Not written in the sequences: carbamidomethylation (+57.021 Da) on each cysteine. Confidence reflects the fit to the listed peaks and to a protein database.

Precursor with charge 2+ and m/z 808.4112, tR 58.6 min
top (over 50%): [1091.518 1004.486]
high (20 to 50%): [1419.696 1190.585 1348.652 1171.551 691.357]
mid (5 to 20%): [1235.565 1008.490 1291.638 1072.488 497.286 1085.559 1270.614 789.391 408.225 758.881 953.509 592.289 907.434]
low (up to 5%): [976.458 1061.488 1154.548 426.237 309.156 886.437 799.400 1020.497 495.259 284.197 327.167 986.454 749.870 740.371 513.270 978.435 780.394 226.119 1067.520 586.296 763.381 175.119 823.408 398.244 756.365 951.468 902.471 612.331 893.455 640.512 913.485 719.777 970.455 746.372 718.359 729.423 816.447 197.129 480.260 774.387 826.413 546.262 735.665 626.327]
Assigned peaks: y(1) (175.119), y(5) (592.289), y(6) (691.357), y(8) (907.434), y(9) (1004.486), y(10) (1091.518), y(10)++ (546.262), y(11) (1190.585), y(12) (1291.638), y(13) (1348.652), y(14) (1419.696), y(15)++ (758.881), b(2) (197.129), b(5) (426.237), b(7) (612.331), y(15)-H2O++ (749.870), b(5)-H2O (408.225), a(5) (398.244), precursor-H2O++ (799.400), internal PAG (226.119), internal PAGT (327.167), internal PAGTVS (513.270)
ID: VPAGTVSPTDVGVCTR 0.99
PTMs: only the fixed ones
Molecular formula: C67H114N20O24S
Monoisotopic mass: 1614.8036 Da
Precursor error: +2.7 ppm
Explained intensity: 65%
Backbone bonds with an ion: 11 of 15
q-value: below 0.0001
From protein: WD domain, G-beta repeat-containing protein (BN1205_100150, B6K9H0)
Protein positions: 1254-1269
Precursor neutral mass: 1614.808 Da
Order not shown by the fragments: T9-D10, G12-T15
Likely also present: VALVYGQM(ox)NEPPGAR (2+, m/z 809.41): b(3) (284.197), y(5) (497.286), y(6) (626.327), y(7) (740.371), y(10) (1072.488)

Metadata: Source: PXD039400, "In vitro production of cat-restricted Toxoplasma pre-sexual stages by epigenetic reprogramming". Organisms in this study: Homo sapiens and Toxoplasma gondii RH. Sample details: strain: RH AP2XII-1 mAID / AP2XI-2 mAID; material: infected human foreskin fibroblast cells; genotype: AP2XII-1 and AP2XI-2 conditional double knockdown (auxin-inducible degron); treatment: indole-3-acetic acid (AP2 depletion); time: 48 h; medium: DMEM with 10% fetal bovine serum. Digest: trypsin. MS/MS acquired on Q Exactive HF.